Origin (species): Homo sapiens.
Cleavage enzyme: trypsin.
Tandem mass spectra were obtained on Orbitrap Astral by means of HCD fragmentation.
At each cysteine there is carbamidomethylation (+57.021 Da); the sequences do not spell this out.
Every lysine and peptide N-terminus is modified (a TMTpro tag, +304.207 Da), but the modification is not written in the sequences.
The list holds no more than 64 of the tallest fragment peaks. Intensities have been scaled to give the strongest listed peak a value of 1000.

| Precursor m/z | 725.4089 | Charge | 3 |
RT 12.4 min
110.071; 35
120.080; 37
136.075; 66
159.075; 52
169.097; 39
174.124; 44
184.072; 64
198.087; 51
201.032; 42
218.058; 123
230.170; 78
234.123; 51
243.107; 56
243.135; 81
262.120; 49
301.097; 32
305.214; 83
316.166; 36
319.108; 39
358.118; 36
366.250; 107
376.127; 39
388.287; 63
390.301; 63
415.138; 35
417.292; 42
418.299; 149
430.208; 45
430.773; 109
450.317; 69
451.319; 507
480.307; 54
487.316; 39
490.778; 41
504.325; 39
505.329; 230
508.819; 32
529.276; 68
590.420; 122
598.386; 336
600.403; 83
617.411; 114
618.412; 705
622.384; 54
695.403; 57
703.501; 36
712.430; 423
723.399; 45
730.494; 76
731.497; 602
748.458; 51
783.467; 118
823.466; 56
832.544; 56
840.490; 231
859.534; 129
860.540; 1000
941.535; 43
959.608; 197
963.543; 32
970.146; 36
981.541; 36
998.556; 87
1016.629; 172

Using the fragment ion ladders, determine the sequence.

The precursor at m/z 725.4089, charge 3+, has a neutral mass of 2173.205 Da.

For the y series, read from the C-terminus and start from water plus a proton (19.018):
y1 451.319: +432.301 = K(+304.21)
y2 598.386: +147.067 = F
y3 712.430: +114.044 = N
y4 783.467: +71.037 = A
y5 840.490: +57.023 = G
y6 941.535: +101.045 = T
y7 998.556: +57.021 = G
From the last y ion up to MH+: 1175.66 = an unresolved gap

b series from the N-terminal end, starting value H+ (1.007):
b1 418.299: +417.292 = L/I with the terminal +304.21
b2 505.329: +87.030 = S
b3 618.412: +113.083 = L/I
b4 731.497: +113.085 = L/I
b5 860.540: +129.043 = E
b6 959.608: +99.068 = V
b7 1016.629: +57.021 = G

The complement of y 998.556 lies 160.03 from b 1016.629: C(+57.02)

Calculated mass 2173.206 Da; matched peptide LSLLEVGCGTGANFK. The mass differences alone cannot distinguish L from I.

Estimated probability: 99%
Matched peaks: 451.319 y(1) | 598.386 y(2) | 712.430 y(3) | 783.467 y(4) | 840.490 y(5) | 941.535 y(6) | 998.556 y(7) | 418.299 b(1) | 505.329 b(2) | 618.412 b(3) | 731.497 b(4) | 860.540 b(5) | 959.608 b(6) | 1016.629 b(7) | 695.403 y(3)-NH3 | 823.466 y(5)-NH3 | 490.778 y(7)-H2O(2+) | 487.316 b(2)-H2O | 600.403 b(3)-H2O | 390.301 a(1) | 590.420 a(3) | 703.501 a(4) | 832.544 a(5) | 159.075 int. GT | 218.058 int. GC | 234.123 int. NF-CO | 243.107 int. GAN | 243.135 int. LE | 262.120 int. NF | 301.097 int. CGT-H2O | 319.108 int. CGT | 376.127 int. GCGT | 120.080 immonium F | 305.214 intact tag